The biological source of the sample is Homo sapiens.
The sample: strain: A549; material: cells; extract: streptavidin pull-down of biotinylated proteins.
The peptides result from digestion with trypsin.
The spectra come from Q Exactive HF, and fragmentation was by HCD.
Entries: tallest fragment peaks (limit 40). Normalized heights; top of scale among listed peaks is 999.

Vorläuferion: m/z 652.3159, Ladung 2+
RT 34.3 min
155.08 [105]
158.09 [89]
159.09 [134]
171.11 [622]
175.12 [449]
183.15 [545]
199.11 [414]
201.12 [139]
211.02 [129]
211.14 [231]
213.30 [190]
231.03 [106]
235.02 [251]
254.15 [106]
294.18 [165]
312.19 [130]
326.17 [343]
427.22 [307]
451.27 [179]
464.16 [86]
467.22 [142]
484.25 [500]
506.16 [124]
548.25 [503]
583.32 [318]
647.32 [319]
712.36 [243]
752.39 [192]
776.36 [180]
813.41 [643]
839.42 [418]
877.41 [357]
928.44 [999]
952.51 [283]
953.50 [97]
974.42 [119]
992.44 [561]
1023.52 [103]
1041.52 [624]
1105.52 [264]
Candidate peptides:
  TPLDTEVPM[Oxidation]ER	98%
Mods: oxidation on M9; Chemical formula: C54H90N14O21S; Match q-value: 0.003; Taxon: Homo sapiens; Precursor neutral mass: 1302.617 Da
Peak identities: 158.09 (y1-NH3) | 171.11 (a2) | 175.12 (y1) | 199.11 (b2) | 294.18 (b3-H2O) | 312.19 (b3) | 326.17 (int. PLD) | 427.22 (b4) | 484.25 (y4-CH4SO) | 548.25 (y4) | 583.32 (y5-CH4SO) | 647.32 (y5) | 712.36 (y6-CH4SO) | 776.36 (y6) | 813.41 (y7-CH4SO) | 877.41 (y7) | 928.44 (y8-CH4SO) | 974.42 (y8-H2O) | 992.44 (y8) | 1041.52 (y9-CH4SO) | 1105.52 (y9)